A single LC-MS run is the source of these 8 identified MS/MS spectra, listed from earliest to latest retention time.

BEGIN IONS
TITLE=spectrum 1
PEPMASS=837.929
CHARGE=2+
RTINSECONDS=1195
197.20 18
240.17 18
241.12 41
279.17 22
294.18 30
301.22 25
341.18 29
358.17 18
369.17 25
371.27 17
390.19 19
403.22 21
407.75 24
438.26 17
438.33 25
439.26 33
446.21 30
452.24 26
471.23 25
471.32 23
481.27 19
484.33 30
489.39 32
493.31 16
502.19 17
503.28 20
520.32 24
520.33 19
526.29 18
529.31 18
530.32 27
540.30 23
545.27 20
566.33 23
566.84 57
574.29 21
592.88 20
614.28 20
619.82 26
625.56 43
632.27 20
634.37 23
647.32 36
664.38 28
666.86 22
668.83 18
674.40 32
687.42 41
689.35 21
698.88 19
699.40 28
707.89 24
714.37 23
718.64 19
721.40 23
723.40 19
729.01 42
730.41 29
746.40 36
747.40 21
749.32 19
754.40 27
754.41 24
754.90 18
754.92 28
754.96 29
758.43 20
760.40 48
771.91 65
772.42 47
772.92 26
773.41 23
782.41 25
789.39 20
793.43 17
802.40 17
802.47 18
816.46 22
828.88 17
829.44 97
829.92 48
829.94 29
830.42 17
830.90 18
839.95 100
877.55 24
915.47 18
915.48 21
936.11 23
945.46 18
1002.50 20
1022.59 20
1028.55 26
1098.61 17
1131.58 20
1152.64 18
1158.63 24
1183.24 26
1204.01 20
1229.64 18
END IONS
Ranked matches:
- SESAAVKEILKEQEN: probable, 95%
Fragment assignments: 771.91 b(14) 2+, 760.40 y(6), 647.32 y(5), 446.21 b(5), 1028.55 b(10), 915.48 b(9), 545.27 b(6), 1002.50 y(8), 390.19 y(3), 1229.64 y(10), 802.47 b(8), 828.88 parent-H2O 2+

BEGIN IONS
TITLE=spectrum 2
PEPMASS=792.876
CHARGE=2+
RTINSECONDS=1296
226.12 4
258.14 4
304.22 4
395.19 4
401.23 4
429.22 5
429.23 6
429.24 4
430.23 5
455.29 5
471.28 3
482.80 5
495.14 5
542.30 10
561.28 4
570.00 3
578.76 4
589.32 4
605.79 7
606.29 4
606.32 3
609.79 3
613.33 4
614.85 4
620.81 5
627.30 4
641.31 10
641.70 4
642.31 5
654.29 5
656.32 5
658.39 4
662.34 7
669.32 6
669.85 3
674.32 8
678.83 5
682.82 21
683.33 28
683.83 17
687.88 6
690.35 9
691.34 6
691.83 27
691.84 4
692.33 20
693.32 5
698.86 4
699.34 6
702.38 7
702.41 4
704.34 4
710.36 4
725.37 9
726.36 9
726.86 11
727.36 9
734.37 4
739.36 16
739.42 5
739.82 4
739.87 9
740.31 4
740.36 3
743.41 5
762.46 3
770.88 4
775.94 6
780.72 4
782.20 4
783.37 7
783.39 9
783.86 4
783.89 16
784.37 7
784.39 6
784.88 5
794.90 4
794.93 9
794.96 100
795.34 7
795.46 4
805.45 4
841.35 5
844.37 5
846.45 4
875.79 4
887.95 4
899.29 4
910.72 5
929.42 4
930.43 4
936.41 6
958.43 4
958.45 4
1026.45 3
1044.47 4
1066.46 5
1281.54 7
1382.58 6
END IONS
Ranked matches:
- ADELINSGHSDAATIA: secure, 99%
Fragment assignments: 691.83 b(14) 2+, 783.89 parent-H2O 2+, 641.31 b(13) 2+, 542.30 b(5), 783.39 b(8)-NH3, 726.36 b(7)-NH3, 725.37 b(7)-H2O, 1281.54 b(13), 429.23 b(4), 1382.58 b(14), 656.32 b(6), 743.41 b(7), 304.22 y(3), 929.42 y(10), 561.28 y(6), 401.23 a(4), 1026.45 y(11)-NH3

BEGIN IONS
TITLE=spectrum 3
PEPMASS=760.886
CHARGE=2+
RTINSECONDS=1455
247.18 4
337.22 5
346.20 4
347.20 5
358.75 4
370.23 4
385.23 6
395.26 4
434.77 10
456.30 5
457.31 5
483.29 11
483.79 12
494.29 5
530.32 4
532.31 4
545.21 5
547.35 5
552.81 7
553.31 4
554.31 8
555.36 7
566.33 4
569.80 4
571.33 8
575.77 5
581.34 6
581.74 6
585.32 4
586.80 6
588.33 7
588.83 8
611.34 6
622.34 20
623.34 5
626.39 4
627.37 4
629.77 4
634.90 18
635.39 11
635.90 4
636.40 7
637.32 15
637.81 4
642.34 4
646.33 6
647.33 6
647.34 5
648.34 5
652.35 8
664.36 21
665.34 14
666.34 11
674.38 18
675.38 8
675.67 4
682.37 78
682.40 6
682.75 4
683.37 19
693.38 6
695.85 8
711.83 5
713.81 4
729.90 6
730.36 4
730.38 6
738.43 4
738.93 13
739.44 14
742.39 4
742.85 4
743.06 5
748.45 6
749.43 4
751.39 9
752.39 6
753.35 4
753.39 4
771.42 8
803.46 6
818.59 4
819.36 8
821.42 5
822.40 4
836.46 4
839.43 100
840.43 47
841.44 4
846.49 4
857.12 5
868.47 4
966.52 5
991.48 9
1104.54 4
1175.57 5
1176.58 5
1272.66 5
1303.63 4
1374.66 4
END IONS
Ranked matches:
- AQLGPSQPPDLAQAQ: secure, 99%
Fragment assignments: 839.43 y(8), 682.37 b(7), 840.43 y(8) iso1, 664.36 b(7)-H2O, 991.48 b(10), 554.31 b(6), 821.42 y(8)-H2O, 1175.57 b(12), 742.39 y(7), 1374.66 b(14), 530.32 y(5), 346.20 y(3), 370.23 b(4), 1104.54 b(11)

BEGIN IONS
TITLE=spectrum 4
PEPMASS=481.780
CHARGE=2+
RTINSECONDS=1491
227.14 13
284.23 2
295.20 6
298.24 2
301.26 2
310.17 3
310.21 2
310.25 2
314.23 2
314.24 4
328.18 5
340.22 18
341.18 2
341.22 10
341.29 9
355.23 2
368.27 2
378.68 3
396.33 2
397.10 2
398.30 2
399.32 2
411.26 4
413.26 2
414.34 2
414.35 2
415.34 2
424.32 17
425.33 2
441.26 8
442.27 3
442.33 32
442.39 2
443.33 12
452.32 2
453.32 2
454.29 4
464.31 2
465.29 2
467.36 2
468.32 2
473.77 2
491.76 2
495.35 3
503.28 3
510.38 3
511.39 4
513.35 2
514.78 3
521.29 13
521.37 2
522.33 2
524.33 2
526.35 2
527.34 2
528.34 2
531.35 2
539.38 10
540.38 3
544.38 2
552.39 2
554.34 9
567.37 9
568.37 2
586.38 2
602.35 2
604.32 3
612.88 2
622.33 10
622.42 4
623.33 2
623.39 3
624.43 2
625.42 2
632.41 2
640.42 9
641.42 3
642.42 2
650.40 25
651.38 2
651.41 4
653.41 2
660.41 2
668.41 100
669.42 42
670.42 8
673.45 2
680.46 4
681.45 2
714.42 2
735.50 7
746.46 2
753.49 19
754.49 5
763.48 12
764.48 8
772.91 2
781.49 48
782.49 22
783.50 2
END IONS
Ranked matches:
- KVLTPELY: secure, 99%
Fragment assignments: 668.41 b(6), 781.49 b(7), 669.42 b(6) iso1, 442.33 b(4), 650.40 b(6)-H2O, 782.49 b(7) iso1, 753.49 a(7), 424.32 y(3) or b(4)-H2O, 521.29 y(4), 763.48 b(7)-H2O, 622.33 y(5), 539.38 b(5), 341.29 b(3), 640.42 a(6), 735.50 y(6), 295.20 y(2), 540.38 b(5) iso1, 503.28 y(4)-H2O, 604.32 y(5)-H2O

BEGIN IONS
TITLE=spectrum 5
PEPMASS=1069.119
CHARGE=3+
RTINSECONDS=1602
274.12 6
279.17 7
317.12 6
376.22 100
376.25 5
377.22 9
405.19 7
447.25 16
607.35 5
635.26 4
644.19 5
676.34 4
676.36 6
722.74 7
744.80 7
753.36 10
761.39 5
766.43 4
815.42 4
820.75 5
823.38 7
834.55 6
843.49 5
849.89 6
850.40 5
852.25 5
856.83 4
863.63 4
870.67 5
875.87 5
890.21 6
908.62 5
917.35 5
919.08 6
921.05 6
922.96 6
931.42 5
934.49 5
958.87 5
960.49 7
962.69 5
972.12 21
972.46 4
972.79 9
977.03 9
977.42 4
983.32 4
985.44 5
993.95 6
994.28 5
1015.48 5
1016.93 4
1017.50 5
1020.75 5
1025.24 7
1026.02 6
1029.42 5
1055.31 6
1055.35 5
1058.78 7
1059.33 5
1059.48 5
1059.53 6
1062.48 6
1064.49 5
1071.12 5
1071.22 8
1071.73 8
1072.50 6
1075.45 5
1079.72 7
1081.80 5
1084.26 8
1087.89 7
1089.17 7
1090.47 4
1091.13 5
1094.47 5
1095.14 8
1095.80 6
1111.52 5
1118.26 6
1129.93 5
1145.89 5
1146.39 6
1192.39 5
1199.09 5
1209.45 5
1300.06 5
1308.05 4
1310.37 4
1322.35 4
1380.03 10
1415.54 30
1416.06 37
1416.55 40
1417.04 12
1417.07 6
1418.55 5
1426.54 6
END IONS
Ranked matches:
- DKEEWDPEEGEGGYHGDEGAAGTITQAPPY: probable, 90%
Fragment assignments: 376.22 y(3), 1416.06 b(27) 2+, 447.25 y(4), 1380.03 b(26) 2+, 1071.73 y(11)-H2O, 279.17 y(2), 676.36 y(6), 1029.42 b(8)

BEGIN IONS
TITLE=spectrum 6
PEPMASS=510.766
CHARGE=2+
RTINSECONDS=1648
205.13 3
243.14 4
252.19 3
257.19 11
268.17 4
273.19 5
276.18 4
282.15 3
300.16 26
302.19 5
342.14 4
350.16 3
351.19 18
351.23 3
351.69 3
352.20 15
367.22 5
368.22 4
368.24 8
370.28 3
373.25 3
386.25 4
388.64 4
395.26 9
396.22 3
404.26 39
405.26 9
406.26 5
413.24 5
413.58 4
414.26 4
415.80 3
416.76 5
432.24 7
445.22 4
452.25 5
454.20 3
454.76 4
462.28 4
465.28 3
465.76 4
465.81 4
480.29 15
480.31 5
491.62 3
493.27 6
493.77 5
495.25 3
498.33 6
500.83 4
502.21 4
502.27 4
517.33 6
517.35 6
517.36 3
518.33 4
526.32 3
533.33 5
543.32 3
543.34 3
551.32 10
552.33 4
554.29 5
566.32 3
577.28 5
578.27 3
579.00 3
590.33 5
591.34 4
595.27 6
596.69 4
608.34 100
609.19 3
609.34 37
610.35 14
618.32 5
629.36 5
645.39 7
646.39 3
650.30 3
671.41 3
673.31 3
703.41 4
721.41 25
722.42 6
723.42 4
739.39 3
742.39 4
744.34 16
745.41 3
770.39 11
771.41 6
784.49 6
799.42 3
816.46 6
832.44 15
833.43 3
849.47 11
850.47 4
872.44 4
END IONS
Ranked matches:
- GNQIGAKFW: secure, 99%
Fragment assignments: 608.34 y(5), 300.16 b(3), 721.41 y(6), 480.29 y(3), 352.20 y(2), 832.44 y(7)-NH3, 849.47 y(7), 551.32 y(4), 395.26 b(4)-H2O, 722.42 y(6) iso1, 816.46 b(8), 413.24 b(4), 452.25 b(5)-H2O, 850.47 y(7) iso1, 462.28 y(3)-H2O, 552.33 y(4) iso1, 282.15 b(3)-H2O, 609.19 y(5) iso1, 799.42 b(8)-NH3, 833.43 y(7)-NH3 iso1, 205.13 y(1)

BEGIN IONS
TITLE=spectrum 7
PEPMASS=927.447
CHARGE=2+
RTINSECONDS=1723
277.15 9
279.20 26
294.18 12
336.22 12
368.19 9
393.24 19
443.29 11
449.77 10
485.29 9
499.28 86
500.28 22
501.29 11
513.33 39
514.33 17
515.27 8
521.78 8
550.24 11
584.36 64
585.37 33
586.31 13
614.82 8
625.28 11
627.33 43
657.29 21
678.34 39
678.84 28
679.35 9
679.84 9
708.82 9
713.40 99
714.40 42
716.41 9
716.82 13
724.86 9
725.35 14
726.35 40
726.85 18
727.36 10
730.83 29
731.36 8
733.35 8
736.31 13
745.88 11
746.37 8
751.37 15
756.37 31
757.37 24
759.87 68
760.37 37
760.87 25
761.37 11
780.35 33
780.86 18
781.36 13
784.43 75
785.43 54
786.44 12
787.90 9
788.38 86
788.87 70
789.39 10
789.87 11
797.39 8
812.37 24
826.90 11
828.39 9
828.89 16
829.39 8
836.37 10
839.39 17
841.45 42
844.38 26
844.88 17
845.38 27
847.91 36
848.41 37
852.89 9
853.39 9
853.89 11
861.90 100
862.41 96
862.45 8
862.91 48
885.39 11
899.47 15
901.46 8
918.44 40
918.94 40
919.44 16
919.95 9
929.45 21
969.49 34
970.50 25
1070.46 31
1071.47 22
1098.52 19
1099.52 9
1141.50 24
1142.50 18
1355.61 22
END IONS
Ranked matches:
- VVDKAAEAGGAEEQYGFL: secure, 99%
Fragment assignments: 861.90 b(17) 2+, 713.40 b(7), 788.38 b(16) 2+, 499.28 y(4), 784.43 b(8), 759.87 b(15) 2+, 584.36 b(6), 627.33 y(5), 714.40 b(7) iso1, 841.45 b(9), 918.44 parent-H2O 2+, 678.34 b(14) 2+, 513.33 b(5), 969.49 b(11), 585.37 b(6) iso1, 1070.46 y(10), 756.37 y(6), 279.20 y(2), 970.50 b(11) iso1, 1141.50 y(11), 500.28 y(4) iso1, 1355.61 b(14), 1071.47 y(10) iso1, 1098.52 b(12), 1142.50 y(11) iso1, 514.33 b(5) iso1, 336.22 y(3), 885.39 y(7), 828.39 y(16) 2+, 1099.52 b(12) iso1, 485.29 a(5)

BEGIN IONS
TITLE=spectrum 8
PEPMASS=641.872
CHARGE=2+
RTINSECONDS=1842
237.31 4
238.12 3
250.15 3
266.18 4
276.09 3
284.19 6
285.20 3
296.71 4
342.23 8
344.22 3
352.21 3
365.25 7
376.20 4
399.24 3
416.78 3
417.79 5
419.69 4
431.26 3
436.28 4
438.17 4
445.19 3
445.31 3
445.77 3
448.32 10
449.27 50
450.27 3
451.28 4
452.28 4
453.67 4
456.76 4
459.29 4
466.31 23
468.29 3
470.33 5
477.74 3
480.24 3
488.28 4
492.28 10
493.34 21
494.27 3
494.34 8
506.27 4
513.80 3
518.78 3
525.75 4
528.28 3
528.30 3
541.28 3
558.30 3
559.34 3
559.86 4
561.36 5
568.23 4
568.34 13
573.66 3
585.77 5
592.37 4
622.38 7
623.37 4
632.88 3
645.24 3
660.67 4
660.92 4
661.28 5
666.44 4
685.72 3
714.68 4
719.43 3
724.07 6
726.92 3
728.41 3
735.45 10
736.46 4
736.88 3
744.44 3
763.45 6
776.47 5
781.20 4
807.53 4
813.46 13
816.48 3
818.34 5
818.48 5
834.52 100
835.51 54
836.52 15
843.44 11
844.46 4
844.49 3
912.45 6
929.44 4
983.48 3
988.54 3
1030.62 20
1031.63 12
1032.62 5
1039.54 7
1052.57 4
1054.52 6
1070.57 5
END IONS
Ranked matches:
- VIEKPPAVPVSF: secure, 99%
Fragment assignments: 834.52 b(8), 835.51 b(8) iso1, 449.27 y(4), 466.31 b(9) 2+, 1030.62 b(10), 813.46 y(8), 1031.63 b(10) iso1, 735.45 b(7), 342.23 b(3), 470.33 b(4), 1070.57 y(10), 736.46 b(7) iso1, 1052.57 y(10)-H2O, 352.21 y(3), 450.27 y(4) iso1, 431.26 y(4)-H2O, 816.48 b(8)-H2O

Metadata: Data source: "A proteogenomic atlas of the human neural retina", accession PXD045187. The sample originates from Homo sapiens. The sample: material: neural retina; clinical group: healthy (no visual impairment). Proteolysis was carried out with chymotrypsin. Mass spectrometer: timsTOF Pro 2. Expect fragment mass errors of up to 0.5 m/z.